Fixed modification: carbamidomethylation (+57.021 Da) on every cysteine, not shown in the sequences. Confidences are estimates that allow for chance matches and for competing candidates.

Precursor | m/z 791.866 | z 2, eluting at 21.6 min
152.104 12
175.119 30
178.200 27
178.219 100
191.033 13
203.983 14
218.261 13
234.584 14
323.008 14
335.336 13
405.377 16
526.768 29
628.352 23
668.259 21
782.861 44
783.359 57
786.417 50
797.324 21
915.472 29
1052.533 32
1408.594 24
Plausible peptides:
1) AGSEADHEGTHSTKR (very likely)
Molecular formula: C62H99N23O26; Monoisotopic mass: 1581.7132 Da; Explained intensity: 57%; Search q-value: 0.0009; Termini: one end was not made by the enzyme; Order not shown by the fragments: A1-D6, G9-T10, H11-K14
Ions assigned: 175.119 (y_1) | 526.768 (y_9^2) | 628.352 (y_5) | 668.259 (b_7) | 782.861 (precursor-18^2) | 783.359 (precursor-17^2) | 786.417 (y_7) | 915.472 (y_8) | 1052.533 (y_9) | 1408.594 (b_14)

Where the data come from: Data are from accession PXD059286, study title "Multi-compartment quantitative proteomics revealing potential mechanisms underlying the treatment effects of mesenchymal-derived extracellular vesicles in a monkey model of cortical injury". Sample from Macaca mulatta. Sample details: material: depleted plasma; health: cortical injury of primary motor cortex; time: 14 days after injury (before second infusion). Enzyme: trypsin. Instrument: Orbitrap Fusion Lumos, HCD.